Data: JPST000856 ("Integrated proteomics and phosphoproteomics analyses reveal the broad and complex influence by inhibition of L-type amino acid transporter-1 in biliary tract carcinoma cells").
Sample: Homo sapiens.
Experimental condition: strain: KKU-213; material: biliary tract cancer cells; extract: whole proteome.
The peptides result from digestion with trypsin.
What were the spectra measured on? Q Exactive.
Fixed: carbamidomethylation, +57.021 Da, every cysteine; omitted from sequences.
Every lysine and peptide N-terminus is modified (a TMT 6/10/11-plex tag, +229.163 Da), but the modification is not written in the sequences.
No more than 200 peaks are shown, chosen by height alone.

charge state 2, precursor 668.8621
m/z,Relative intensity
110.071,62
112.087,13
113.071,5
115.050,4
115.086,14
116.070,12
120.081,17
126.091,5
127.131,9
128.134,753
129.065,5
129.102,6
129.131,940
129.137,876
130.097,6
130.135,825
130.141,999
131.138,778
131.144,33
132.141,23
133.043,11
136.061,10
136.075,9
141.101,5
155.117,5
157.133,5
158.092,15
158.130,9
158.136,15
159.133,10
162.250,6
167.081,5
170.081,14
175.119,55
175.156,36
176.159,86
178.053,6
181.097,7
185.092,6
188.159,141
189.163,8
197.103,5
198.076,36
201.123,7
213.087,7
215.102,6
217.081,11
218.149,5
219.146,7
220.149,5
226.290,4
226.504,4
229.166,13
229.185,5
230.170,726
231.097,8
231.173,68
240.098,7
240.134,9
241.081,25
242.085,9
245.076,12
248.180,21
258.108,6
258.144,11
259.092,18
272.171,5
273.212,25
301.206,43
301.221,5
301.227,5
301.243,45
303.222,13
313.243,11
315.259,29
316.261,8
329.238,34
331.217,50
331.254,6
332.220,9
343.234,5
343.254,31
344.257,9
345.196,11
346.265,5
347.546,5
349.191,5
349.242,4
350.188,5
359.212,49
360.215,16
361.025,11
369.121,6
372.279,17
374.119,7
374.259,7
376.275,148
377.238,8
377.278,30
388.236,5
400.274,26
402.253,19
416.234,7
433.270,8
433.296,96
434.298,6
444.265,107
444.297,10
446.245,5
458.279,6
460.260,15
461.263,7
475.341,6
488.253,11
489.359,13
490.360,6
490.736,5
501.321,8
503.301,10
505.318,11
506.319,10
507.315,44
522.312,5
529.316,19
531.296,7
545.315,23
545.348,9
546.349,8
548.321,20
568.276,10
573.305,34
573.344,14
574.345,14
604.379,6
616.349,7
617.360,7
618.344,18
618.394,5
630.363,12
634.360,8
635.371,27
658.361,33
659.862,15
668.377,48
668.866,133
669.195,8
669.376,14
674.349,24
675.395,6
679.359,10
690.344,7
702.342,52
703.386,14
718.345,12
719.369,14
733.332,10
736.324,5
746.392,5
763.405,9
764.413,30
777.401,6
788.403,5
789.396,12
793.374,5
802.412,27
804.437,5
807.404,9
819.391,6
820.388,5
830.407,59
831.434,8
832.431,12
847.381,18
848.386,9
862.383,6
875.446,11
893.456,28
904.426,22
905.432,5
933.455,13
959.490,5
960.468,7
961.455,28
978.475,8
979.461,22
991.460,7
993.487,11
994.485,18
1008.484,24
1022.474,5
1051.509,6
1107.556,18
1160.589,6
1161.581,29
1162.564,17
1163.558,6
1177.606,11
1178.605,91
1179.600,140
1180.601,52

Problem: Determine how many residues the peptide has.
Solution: 7 residues long.

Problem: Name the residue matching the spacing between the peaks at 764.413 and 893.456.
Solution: The interval measures 129.043 and matches glutamate (E), residue mass 129.043.

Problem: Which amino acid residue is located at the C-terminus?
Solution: Lysine, written K.

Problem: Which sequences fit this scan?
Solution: VDEEQMK (0.99)

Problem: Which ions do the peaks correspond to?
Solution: 376.275 y1 +K, 507.315 y2 +M, 635.371 y3 +Q, 764.413 y4 +E, 893.456 y5 +E, 1008.484 y6 +D, 329.238 b1 +V, 444.265 b2 +D, 573.305 b3 +E, 702.342 b4 +E, 830.407 b5 +Q, 961.455 b6 +M, 617.360 y3-H2O, 618.344 y3-NH3, 875.446 y5-H2O, 991.460 y6-NH3, 301.243 a1, 545.315 a3, 674.349 a4, 802.412 a5, 933.455 a6, 659.862 p-H2O²⁺, 374.119 DEE internal, 230.170 whole tag, 127.131 reporter, 128.134 reporter, 129.131 reporter, 129.137 reporter, 130.135 reporter, 130.141 reporter, 131.138 reporter, 131.144 reporter, 132.141 reporter+i, 231.173 whole tag+i, 377.278 y1+i

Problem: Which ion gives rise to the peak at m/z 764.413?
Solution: m/z 764.413 corresponds to y4, i.e. the last 4 residues (EQMK), charge 1+.